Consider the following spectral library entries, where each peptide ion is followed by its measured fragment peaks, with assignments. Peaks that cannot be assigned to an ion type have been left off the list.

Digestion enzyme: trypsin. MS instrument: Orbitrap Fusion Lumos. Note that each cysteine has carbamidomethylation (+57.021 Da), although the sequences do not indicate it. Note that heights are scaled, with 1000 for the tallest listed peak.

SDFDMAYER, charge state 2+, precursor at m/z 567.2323
'102.054' '25' imm E
'104.052' '56' imm M
'112.087' '25' imm R-NH3
'120.081' '821' imm F
'129.112' '21' imm R
'136.075' '170' imm Y
'158.091' '53' y_1-NH3
'175.071' '220' a_2
'175.119' '444' y_1
'203.066' '260' b_2
'235.106' '113' internal AY
'263.101' '190' internal DF
'287.134' '53' y_2-NH3
'304.162' '63' y_2
'318.111' '36' internal DMA
'332.124' '56' b_3-H2O
'350.133' '56' b_3
'447.152' '54' b_4-H2O
'450.197' '49' y_3-NH3
'465.162' '77' b_4
'467.223' '266' y_3
'538.260' '630' y_4
'669.301' '834' y_5
'784.327' '1000' y_6
'913.386' '39' y_7-H2O
'931.392' '541' y_7
'1046.432' '45' y_8
Chance of being right: 99%

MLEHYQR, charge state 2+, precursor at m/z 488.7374
'102.055' '17' imm E
'104.053' '184' imm M
'110.071' '146' imm H
'136.075' '22' imm Y
'175.119' '209' y_1
'217.135' '1000' a_2
'245.129' '444' b_2
'249.097' '94' internal EH-H2O
'267.108' '66' internal EH
'286.150' '29' y_2-NH3
'292.128' '30' internal YQ
'301.128' '24' internal HY
'303.176' '101' y_2
'366.673' '64' y_5++
'380.194' '45' internal LEH
'412.160' '23' internal EHY-H2O
'430.169' '31' internal EHY
'449.212' '39' y_3-NH3
'466.240' '383' y_3
'586.274' '42' y_4-NH3
'603.297' '949' y_4
'714.328' '344' y_5-H2O
'732.340' '812' y_5
'828.395' '26' y_6-NH3
'845.423' '468' y_6
Chance of being right: 99%

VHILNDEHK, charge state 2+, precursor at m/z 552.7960
'102.055' '51' imm E
'110.071' '378' imm H
'129.102' '399' y_1-H2O
'130.086' '349' y_1-NH3
'147.113' '634' y_1
'209.139' '249' a_2
'237.134' '1000' b_2
'266.161' '114' y_2-H2O
'284.170' '196' y_2
'350.217' '275' b_3
'413.215' '84' y_3
'503.256' '379' y_8++
'543.780' '66' prec-H2O++
'642.275' '58' y_5
'737.359' '90' y_6-H2O
'755.366' '422' y_6
'821.421' '69' b_7
'850.439' '100' y_7-H2O
'868.449' '648' y_7
Chance of being right: 99%

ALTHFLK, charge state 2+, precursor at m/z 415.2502
'110.071' '131' imm H
'120.081' '300' imm F
'129.102' '265' y_1-H2O
'130.086' '271' y_1-NH3
'147.113' '349' y_1
'157.133' '1000' a_2
'185.128' '203' b_2
'187.144' '32' internal LT-CO
'197.128' '19' internal LT-H2O
'211.119' '41' internal TH-CO
'215.139' '31' internal LT
'221.103' '55' internal TH-H2O
'233.165' '70' internal FL-CO
'239.113' '463' internal TH
'257.139' '76' internal HF-CO
'260.196' '97' y_2
'261.159' '27' internal FL
'285.134' '228' internal HF
'314.185' '29' y_5-H2O++
'352.198' '81' internal LTH
'368.172' '71' internal THF-H2O
'379.731' '80' y_6++
'386.181' '767' internal THF
'395.239' '35' a_4
'398.218' '64' internal HFL
'405.224' '36' b_4-H2O
'407.264' '444' y_3
'423.234' '74' b_4
'499.266' '224' internal LTHF
'526.312' '24' y_4-H2O
'542.307' '81' a_5
'544.323' '374' y_4
'552.292' '48' b_5-H2O
'570.302' '107' b_5
'627.362' '34' y_5-H2O
'645.370' '760' y_5
'665.373' '15' b_6-H2O
'740.443' '48' y_6-H2O
'758.454' '93' y_6
Chance of being right: 99%